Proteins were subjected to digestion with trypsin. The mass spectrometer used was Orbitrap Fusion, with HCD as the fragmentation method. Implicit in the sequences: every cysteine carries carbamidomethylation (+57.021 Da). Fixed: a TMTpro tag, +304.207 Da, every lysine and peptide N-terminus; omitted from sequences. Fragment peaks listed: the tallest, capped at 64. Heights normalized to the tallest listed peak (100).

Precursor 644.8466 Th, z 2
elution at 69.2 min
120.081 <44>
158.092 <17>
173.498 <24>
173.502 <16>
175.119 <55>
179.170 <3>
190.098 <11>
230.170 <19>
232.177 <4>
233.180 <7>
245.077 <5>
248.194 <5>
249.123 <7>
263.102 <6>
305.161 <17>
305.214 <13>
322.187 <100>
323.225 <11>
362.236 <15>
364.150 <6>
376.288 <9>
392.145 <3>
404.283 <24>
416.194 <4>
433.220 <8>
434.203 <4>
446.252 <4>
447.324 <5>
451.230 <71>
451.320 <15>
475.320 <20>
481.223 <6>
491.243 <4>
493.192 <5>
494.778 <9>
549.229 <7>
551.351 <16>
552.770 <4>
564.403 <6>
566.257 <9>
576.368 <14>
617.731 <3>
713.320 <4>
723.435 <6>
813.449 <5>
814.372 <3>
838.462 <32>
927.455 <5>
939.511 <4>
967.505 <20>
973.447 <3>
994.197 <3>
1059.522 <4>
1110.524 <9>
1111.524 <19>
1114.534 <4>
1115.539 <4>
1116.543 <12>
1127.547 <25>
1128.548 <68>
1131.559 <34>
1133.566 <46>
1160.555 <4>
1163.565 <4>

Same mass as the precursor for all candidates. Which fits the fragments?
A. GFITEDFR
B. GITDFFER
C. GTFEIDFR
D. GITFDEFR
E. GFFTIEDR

Answer: D
b and y ions with a match: 7 for A, 9 for B, 5 for C, 13 for D and 3 for E.

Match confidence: firm
Fragment assignments: 120.08 = imm. F, 158.09 = y1-NH3, 175.12 = y1, 245.08 = int. DE, 249.12 = int. TF, 263.10 = int. FD, 305.16 = y2-NH3, 305.21 = tag ion, 322.19 = y2, 362.24 = b1, 364.15 = int. TFD, 392.15 = int. FDE, 433.22 = y3-H2O, 434.20 = y3-NH3, 447.32 = a2, 451.23 = y3, 475.32 = b2, 493.19 = int. TFDE, 549.23 = y4-NH3, 566.26 = y4, 576.37 = b3, 713.32 = y5, 723.44 = b4, 814.37 = y6, 838.46 = b5, 927.46 = y7, 939.51 = a6, 967.51 = b6